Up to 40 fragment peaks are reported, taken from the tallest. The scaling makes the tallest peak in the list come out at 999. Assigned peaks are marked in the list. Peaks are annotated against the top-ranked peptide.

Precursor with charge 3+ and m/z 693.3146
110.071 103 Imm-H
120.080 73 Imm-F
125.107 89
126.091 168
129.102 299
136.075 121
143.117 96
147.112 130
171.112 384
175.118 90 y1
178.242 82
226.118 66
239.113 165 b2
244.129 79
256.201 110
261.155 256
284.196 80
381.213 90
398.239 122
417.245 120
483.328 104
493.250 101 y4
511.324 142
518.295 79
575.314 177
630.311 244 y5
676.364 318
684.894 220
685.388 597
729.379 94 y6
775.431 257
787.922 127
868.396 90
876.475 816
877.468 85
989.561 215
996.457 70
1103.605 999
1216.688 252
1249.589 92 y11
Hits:
1) THDTNLM[+15.9949]GGMQFVHNFGR 85%
2) THDTNLMGGM[+15.9949]QFVHNFGR 5%
Chemical formula: C88H132N28O27S2
Theoretical neutral mass: 2076.9258 Da
Precursor mass error: -1.8 ppm
Explained intensity: 12%
Neutral mass: 2076.922 Da
Order not fixed by the main ion series: T1-H2, D3-M7, G8-F12, N15-G17

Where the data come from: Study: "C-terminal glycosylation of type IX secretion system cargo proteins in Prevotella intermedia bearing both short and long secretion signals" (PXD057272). The sample was prepared from Prevotella intermedia ATCC 25611 = DSM 20706. The sample: strain: ATCC 25611; medium: brain-heart infusion and tryptic soy broth with hemin, vitamin K and cysteine; time: 24 h growth. Digestion was done with trypsin. Instrument | Orbitrap Fusion Lumos.